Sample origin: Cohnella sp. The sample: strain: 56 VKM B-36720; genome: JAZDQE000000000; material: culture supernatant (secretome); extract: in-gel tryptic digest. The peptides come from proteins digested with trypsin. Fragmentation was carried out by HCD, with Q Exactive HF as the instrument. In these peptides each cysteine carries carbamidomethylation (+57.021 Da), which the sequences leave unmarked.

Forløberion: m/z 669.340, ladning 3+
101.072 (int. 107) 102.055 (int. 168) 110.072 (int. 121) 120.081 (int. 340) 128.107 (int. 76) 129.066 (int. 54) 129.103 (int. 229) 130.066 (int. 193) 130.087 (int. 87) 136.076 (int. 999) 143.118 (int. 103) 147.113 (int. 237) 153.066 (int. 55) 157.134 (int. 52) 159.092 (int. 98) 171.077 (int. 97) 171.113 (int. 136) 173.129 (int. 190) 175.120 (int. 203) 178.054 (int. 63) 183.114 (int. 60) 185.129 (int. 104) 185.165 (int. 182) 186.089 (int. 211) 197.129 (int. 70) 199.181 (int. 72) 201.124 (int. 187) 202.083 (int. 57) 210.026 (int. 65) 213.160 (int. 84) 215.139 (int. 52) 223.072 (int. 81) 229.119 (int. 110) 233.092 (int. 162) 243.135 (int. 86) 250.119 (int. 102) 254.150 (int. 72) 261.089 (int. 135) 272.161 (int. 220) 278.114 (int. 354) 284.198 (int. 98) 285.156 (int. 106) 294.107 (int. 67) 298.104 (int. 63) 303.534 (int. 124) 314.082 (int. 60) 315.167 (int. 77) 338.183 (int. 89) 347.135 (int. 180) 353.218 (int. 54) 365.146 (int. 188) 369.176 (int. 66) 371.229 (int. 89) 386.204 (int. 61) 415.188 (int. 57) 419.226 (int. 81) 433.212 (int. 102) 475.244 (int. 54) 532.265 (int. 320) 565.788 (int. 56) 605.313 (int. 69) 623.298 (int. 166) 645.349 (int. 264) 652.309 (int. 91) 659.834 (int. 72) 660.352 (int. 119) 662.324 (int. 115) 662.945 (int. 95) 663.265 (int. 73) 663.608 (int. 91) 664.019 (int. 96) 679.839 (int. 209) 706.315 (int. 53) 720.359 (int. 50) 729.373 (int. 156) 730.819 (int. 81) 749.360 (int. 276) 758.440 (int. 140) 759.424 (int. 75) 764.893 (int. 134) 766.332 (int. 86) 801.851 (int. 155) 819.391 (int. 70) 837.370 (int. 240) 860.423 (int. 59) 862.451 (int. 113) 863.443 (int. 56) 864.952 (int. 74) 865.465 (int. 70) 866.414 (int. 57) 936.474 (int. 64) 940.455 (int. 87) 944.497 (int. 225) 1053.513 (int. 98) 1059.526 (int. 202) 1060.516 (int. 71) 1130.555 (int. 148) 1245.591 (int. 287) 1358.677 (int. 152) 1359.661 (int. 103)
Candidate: YNSLAVIDADGE(+14.02)VLGHYR
Match probability: 65%
Could also be: none close
Precursor neutral mass: 2004.998 Da
Explained peaks: y_1 +R 175.12, y_2 +Y 338.18, y_3 +H 475.24, y_4 +G 532.27, y_5 +L 645.35, y_8 +GE(+14.02)V 944.50, y_9 +D 1059.53, y_10 +A 1130.56, y_10^2 565.79, y_11 +D 1245.59, y_11^2 623.30, y_12 +I 1358.68, y_12^2 679.84, y_13^2 +V 729.37, y_14^2 +A 764.89, y_16^2 +SL 864.95, b_2 +YN 278.11, b_3 +S 365.15, b_2-NH3 261.09, b_3-H2O 347.14, a_2 250.12, SLA-H2O internal 254.15, SLA internal 272.16, LAV internal 284.20, NSL internal 315.17, SLAV internal 371.23, NSLA internal 386.20, imm. H 110.07, imm. Y 136.08